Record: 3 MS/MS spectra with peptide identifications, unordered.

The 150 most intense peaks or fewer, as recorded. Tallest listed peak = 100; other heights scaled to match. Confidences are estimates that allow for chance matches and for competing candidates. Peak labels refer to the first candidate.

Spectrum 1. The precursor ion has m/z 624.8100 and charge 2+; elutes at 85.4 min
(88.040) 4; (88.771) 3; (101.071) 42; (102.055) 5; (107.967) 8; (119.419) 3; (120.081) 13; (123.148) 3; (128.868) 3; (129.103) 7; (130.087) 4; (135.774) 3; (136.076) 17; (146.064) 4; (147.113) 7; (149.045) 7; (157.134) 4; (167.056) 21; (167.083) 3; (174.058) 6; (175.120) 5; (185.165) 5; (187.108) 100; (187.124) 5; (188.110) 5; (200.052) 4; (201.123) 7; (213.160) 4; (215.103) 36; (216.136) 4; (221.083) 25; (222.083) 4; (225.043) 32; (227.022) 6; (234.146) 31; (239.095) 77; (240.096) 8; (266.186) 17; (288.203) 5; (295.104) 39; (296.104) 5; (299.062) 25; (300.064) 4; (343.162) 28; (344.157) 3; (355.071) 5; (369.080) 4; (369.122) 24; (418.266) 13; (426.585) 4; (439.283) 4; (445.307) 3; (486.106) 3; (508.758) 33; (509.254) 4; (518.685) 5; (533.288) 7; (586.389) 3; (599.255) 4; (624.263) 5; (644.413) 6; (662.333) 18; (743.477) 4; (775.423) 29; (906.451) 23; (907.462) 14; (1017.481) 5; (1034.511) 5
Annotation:
y(1) 147.113
y(2) 234.146
y(4) 418.266
y(5) 533.288
y(6) 662.333
y(7) 775.423
y(8) 906.451
y(9) 1034.511
b(2) 215.103
b(3) 343.162
y(1)-18 129.103
y(1)-17 130.087
y(2)-18 216.136
y(9)-17 1017.481
y(9)-18(2+) 508.758
a(1) 88.040
a(2) 187.108
int. IS 201.123
imm. Q 101.071
a(2)+i 188.110
y(8)+i 907.462
Best hit: DVQMLQ(+0.98)DAISK, almost certain, 99%
Cleavages seen: 8 of 10 | Taxon: Homo sapiens | Residues whose order the peaks leave open: D1-V2, A8-I9

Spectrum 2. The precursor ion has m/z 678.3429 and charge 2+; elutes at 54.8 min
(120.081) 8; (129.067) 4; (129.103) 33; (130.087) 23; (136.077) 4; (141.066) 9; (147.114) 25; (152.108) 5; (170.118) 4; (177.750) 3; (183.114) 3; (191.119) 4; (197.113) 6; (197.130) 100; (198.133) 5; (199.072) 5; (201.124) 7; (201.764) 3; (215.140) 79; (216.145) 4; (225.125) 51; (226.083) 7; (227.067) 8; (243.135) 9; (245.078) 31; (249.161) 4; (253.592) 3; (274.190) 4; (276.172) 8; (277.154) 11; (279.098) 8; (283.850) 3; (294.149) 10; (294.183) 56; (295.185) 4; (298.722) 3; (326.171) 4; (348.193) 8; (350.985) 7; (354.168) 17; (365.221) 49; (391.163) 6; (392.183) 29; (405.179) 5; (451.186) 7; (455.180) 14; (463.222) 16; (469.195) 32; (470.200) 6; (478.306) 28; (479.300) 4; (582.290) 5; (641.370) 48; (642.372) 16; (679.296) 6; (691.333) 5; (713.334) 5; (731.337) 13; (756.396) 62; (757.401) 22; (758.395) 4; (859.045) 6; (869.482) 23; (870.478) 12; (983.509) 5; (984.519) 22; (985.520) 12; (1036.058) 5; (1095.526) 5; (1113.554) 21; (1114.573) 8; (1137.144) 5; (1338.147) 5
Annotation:
y(1) 147.114
y(2) 294.183
y(3) 365.221
y(4) 478.306
y(5) 641.370
y(6) 756.396
y(7) 869.482
y(8) 984.519
y(9) 1113.554
b(2) 243.135
y(1)-18 129.103
y(1)-17 130.087
y(2)-18 276.172
y(2)-17 277.154
y(3)-17 348.193
b(2)-18 225.125
b(3)-18 354.168
b(4)-18 469.195
a(2) 215.140
int. EN(+0.98)-18 227.067
int. EN(+0.98) 245.078
int. DY 279.098
int. LDY 392.183
int. DYLA 463.222
imm. F 120.081
imm. Y 136.077
a(2)+i 216.145
y(2)+i 295.185
b(4)-18+i 470.200
y(5)+i 642.372
y(6)+i 757.401
y(7)+i 870.478
y(8)+i 985.520
Best hit: ELEN(+0.98)LDYLAFK, almost certain, 99%
Cleavages seen: 9 of 10 | Taxon: Homo sapiens | Residues whose order the peaks leave open: E1-L2

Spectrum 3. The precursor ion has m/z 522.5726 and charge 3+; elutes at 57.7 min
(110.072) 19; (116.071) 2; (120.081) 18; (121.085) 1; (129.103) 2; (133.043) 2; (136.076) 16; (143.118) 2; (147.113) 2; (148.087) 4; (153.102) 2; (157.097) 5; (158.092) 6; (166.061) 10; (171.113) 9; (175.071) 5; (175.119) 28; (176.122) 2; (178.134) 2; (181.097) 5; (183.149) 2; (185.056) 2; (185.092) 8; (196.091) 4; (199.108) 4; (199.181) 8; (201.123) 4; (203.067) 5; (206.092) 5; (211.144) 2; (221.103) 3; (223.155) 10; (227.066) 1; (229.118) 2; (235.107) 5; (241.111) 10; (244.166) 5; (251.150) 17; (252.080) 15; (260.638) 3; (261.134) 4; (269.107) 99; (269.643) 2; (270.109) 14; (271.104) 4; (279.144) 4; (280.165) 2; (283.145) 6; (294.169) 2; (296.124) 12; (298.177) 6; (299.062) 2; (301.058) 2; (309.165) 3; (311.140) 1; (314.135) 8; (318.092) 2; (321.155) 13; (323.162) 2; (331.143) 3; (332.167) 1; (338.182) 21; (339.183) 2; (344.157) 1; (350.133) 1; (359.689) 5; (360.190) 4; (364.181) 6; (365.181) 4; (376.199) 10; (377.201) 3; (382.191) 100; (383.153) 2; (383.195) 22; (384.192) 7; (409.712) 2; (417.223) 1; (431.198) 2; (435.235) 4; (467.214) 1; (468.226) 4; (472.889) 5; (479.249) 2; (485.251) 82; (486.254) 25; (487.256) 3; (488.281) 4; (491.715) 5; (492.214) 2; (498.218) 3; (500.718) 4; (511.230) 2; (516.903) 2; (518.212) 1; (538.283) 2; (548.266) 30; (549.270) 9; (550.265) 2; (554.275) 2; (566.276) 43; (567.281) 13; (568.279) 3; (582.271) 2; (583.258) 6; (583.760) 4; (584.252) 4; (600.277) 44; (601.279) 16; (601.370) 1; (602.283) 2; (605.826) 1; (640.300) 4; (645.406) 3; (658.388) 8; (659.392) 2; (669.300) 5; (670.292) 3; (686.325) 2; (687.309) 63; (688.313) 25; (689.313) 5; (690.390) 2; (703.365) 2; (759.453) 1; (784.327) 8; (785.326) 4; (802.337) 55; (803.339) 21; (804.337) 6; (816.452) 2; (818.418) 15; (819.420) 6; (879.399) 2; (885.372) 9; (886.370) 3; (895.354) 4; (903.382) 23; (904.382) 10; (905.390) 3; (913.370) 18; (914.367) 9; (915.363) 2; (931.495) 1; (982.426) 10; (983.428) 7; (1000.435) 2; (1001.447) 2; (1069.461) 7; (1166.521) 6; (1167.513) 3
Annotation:
y(1) 175.119
y(2) 338.182
y(3) 485.251
y(4) 600.277
y(5) 687.309
y(5)(2+) 344.157
y(6) 802.337
y(7) 903.382
y(8) 1000.435
y(8)(2+) 500.718
b(2) 269.107
b(3) 382.191
b(5) 566.276
b(6)(2+) 332.167
b(8) 879.399
y(1)-17 158.092
y(2)-17 321.155
y(3)-17 468.226
y(4)-18 582.271
y(5)-18 669.300
y(6)-18 784.327
y(7)-18 885.372
y(8)-18 982.426
y(8)-18(2+) 491.715
y(9)-18 1069.461
y(10)-18 1166.521
y(10)-17(2+) 584.252
y(11)-18(2+) 640.300
b(3)-18 364.181
b(5)-18 548.266
b(6)-18(2+) 323.162
b(8)-18(2+) 431.198
a(2) 241.111
a(5) 538.283
p-17(3+) 516.903
int. PS-28 157.097
int. PT-28 171.113
int. DS-28 175.071
int. PT-18 181.097
int. LP-28 183.149
int. DS-18 185.056
int. PS 185.092
int. PT 199.108
int. DS 203.067
int. LP 211.144
int. HL-28 223.155
int. HL 251.150
int. LPS-18 280.165
int. FY-28 283.145
int. PTD-18 296.124
int. LPS 298.177
int. FY 311.140
int. PTD 314.135
int. DSN(+0.98) 318.092
int. SN(+0.98)F 350.133
int. PSPT 383.195
int. HLPS 435.235
int. PSPTD 498.218
imm. H 110.072
imm. F 120.081
imm. Y 136.076
imm. F+i 121.085
y(1)+i 176.122
b(2)+i 270.109
y(2)+i 339.183
y(3)+i 486.254
y(3)+2i 487.256
y(8)-18(2+)+i 492.214
b(5)-18+i 549.270
b(5)+i 567.281
b(5)+2i 568.279
y(4)+i 601.279
y(4)+2i 602.283
y(5)+i 688.313
y(5)+2i 689.313
y(6)-18+i 785.326
y(6)+i 803.339
y(6)+2i 804.337
y(7)-18+i 886.370
y(7)+i 904.382
y(7)+2i 905.390
y(8)-18+i 983.428
y(8)+i 1001.447
Best hit: MHLPSPTDSN(+0.98)FYR, almost certain, 99%
Cleavages seen: 10 of 12 | Taxon: Homo sapiens | Residues whose order the peaks leave open: M1-H2, P4-S5

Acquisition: Taxon: Homo sapiens. Proteins were digested with trypsin. Which fragmentation method? HCD.